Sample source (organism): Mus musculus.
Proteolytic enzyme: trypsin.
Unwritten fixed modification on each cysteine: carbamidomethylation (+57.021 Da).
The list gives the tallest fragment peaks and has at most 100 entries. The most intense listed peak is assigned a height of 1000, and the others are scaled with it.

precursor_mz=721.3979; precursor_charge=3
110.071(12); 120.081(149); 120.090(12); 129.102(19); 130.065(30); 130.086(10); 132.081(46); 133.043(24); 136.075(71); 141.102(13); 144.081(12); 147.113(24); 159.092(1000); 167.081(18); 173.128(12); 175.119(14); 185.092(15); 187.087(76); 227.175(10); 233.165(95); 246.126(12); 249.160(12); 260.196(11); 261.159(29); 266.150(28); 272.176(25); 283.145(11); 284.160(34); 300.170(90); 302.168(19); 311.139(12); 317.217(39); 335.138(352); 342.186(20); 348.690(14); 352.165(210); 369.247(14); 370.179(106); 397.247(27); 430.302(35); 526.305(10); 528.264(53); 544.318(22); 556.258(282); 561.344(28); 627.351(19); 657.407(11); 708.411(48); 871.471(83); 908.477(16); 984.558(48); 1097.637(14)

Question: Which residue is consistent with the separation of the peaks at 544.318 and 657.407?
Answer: Observed 113.089, residue mass 113.084, matched to leucine or isoleucine (L/I).

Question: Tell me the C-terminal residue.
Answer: Lysine (K).

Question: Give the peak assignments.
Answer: [(147.113, "y1+"), (260.196, "y2+"), (317.217, "y3+"), (430.302, "y4+"), (561.344, "y5+"), (708.411, "y6+"), (871.471, "y7+"), (984.558, "y8+"), (1097.637, "y9+"), (261.159, "b2+"), (544.318, "b5+"), (657.407, "b6+"), (129.102, "y1-H2O+"), (130.086, "y1-NH3+"), (526.305, "b5-H2O+"), (233.165, "a2+"), (266.150, "internal-PSV-H2O"), (284.160, "internal-PSV"), (397.247, "internal-LPSV"), (120.081, "immonium F"), (133.043, "immonium C(cam)"), (136.075, "immonium Y")]

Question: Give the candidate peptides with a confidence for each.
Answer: {"FLPSVIFTCILYFMLGLK": 0.99}

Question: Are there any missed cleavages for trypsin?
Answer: Missed sites: 0.